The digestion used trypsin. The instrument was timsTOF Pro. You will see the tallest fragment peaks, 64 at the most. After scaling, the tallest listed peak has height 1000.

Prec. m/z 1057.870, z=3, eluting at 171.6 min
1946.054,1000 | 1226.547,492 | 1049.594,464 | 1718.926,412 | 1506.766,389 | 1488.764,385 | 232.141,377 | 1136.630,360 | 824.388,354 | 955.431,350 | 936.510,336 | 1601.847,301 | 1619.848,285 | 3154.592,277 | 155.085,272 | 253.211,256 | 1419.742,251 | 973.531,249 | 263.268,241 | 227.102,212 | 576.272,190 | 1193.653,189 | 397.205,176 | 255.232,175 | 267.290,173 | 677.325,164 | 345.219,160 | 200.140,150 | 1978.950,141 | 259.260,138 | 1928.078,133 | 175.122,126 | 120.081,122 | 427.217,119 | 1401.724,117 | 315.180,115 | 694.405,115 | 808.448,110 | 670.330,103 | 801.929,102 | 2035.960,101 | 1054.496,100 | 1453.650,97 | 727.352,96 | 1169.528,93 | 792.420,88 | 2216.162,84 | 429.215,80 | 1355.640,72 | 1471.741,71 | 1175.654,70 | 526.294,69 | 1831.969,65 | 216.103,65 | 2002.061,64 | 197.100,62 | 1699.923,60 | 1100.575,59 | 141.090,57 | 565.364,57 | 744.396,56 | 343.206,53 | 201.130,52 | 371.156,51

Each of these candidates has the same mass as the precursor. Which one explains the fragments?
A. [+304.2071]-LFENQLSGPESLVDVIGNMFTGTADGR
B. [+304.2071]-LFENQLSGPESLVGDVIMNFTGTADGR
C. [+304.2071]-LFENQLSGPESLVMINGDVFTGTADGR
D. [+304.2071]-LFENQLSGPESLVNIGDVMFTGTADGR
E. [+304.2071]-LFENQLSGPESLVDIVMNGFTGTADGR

Which one? D, [+304.2071]-LFENQLSGPESLVNIGDVMFTGTADGR. Looking at matched b and y ions, we get 21 for A, 20 for B, 20 for C, 26 for D and 20 for E.

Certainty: high, 99%
What each peak is: 120.081 (imm F) | 175.122 (y(1)) | 227.102 (internal-PE) | 232.141 (y(2)) | 371.156 (internal-SGPE) | 427.217 (internal-PESL) | 565.364 (b(2)) | 576.272 (y(6)) | 670.330 (y(13) 2+) | 677.325 (y(7)) | 694.405 (b(3)) | 727.352 (y(14) 2+) | 808.448 (b(4)) | 824.388 (y(8)) | 936.510 (b(5)) | 955.431 (y(9)) | 1049.594 (b(6)) | 1054.496 (y(10)) | 1136.630 (b(7)) | 1169.528 (y(11)) | 1175.654 (b(8)-H2O) | 1193.653 (b(8)) | 1226.547 (y(12)) | 1401.724 (b(10)-H2O) | 1419.742 (b(10)) | 1453.650 (y(14)) | 1488.764 (b(11)-H2O) | 1506.766 (b(11)) | 1601.847 (b(12)-H2O) | 1619.848 (b(12)) | 1718.926 (b(13)) | 1928.078 (b(15)-H2O) | 1946.054 (b(15)) | 1978.950 (y(19)) | 2035.960 (y(20))